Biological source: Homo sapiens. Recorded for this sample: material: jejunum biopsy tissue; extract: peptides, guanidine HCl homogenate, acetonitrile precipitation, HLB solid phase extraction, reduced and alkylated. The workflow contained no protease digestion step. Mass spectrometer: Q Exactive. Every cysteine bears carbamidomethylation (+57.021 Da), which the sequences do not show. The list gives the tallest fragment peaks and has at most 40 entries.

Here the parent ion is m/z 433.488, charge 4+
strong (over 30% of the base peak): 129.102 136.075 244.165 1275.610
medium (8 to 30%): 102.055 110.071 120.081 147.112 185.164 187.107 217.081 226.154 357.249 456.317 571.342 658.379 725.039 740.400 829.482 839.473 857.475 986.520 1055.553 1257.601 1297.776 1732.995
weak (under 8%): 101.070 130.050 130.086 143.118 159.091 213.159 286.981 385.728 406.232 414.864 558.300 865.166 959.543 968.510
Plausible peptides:
1. TRDGKLVSESSDVLPK (firm)
Theoretical neutral mass: 1729.9210 Da; Share of listed intensity explained: 71%; Neutral mass: 1729.923 Da
Labelled peaks:
imm. E 102.055
y1-H2O 129.102
y1-NH3 130.086
y1 147.112
int LV-CO 185.164
int VS 187.107
int LV 213.159
int SE 217.081
y2-H2O 226.154
y2 244.165
y3 357.249
b7(2+) 385.728
y4 456.317
b5 558.300
y5 571.342
y6 658.379
a8 829.482
b8-H2O 839.473
b8 857.475
b9-H2O 968.510
b9 986.520
b10-H2O 1055.553
b12-H2O 1257.601
b12 1275.610